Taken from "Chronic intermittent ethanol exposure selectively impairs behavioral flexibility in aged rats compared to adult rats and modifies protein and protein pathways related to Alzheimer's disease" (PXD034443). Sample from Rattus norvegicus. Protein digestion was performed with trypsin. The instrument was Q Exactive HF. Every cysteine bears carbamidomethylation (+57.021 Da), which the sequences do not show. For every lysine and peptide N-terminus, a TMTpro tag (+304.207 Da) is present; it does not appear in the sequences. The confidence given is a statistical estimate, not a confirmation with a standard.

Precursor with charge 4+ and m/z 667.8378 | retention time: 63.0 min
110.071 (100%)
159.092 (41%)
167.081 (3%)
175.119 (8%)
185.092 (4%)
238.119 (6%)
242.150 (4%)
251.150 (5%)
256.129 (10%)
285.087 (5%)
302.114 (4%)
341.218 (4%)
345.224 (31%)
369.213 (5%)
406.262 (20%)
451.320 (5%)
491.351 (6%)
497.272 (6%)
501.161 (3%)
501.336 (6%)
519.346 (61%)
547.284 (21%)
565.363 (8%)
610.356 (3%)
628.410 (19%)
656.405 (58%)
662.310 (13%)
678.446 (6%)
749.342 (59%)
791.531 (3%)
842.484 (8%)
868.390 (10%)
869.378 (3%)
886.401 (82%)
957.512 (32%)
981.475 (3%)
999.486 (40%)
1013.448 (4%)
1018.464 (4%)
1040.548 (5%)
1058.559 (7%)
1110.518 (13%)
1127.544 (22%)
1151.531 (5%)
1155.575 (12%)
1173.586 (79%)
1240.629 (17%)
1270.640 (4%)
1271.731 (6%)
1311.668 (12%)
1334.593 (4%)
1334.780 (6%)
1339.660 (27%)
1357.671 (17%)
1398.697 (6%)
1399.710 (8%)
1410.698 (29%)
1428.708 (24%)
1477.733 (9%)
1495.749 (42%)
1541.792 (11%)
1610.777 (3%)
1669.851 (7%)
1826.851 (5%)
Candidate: TLHWDTDPSALQLHSDSDLGR
Estimated confidence: 99%
Modifications: only the fixed ones | Protein: Cytoplasmic dynein 1 intermediate chain 2 (Dync1i2, Q62871) | Species: Rattus norvegicus | Neutral mass: 2667.322 Da | Order not fixed by the main ion series: S17-D18, L19-G20
Marked peaks:
110.071 imm. H
886.401 y8
1173.586 b7
519.346 b2
749.342 y7
656.405 b3
1495.749 y14
159.092 imm. W
999.486 y9
957.512 b5
345.224 y3
1410.698 b10-H2O
1339.660 b9-H2O
1428.708 b10
1127.544 y10
547.284 y5
406.262 b1
628.410 a3
1240.629 y11
1357.671 b9
662.310 y6
1110.518 y10-NH3
1155.575 b7-H2O
1311.668 y12
1541.792 b11
256.129 internal PSA
868.390 y8-H2O
1477.733 y14-H2O
842.484 b4
1399.710 y13 iso1
175.119 y1
1058.559 b6
1669.851 b12
497.272 internal PSALQ
238.119 internal PSA-H2O
491.351 a2
501.336 b2-H2O
1398.697 y13
1826.851 y17
369.213 internal PSAL
1040.548 b6-H2O
251.150 internal LH
1270.640 b8
302.114 internal WD
185.092 internal PS
242.150 internal LQ
167.081 internal PS-H2O
610.356 internal PSALQL
1610.777 y15
869.378 y8-NH3
981.475 y9-H2O